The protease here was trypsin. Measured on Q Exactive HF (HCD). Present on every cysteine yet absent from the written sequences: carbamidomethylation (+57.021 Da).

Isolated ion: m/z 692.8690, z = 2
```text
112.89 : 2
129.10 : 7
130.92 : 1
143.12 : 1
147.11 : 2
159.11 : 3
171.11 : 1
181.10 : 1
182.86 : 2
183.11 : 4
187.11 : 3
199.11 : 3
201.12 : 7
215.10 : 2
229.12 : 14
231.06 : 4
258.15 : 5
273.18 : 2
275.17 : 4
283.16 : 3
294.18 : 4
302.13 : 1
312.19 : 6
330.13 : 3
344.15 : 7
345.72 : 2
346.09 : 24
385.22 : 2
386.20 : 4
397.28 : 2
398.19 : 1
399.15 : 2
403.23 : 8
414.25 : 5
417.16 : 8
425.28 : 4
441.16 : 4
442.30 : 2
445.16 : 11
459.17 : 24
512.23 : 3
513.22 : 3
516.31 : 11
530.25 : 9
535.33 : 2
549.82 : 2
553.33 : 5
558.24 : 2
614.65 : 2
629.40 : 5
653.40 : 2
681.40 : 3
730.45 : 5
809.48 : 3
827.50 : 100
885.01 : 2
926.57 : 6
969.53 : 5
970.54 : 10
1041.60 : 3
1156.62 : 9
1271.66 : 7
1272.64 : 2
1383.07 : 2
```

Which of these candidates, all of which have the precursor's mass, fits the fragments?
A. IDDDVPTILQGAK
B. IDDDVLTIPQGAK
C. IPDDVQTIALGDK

(A)
Matched b and y ions per candidate: 16 for A, 13 for B and 2 for C.

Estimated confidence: 99%
Explained peaks: 129.10 y1-H2O, 147.11 y1, 171.11 PT-CO internal, 181.10 PT-H2O internal, 187.11 DV-CO internal, 199.11 PT internal, 201.12 a2, 215.10 DV internal, 229.12 b2, 231.06 DD internal, 258.15 y3-NH3, 275.17 y3, 294.18 PTI-H2O internal, 312.19 PTI internal, 330.13 DDV internal, 344.15 b3, 346.09 DDD internal, 385.22 y4-H2O, 386.20 y4-NH3, 403.23 y4, 414.25 y8++, 425.28 PTIL internal, 441.16 b4-H2O, 445.16 DDDV internal, 459.17 b4, 516.31 y5, 530.25 a5, 553.33 PTILQ internal, 558.24 b5, 629.40 y6, 730.45 y7, 809.48 y8-H2O, 827.50 y8, 926.57 y9, 1041.60 y10, 1156.62 y11, 1271.66 y12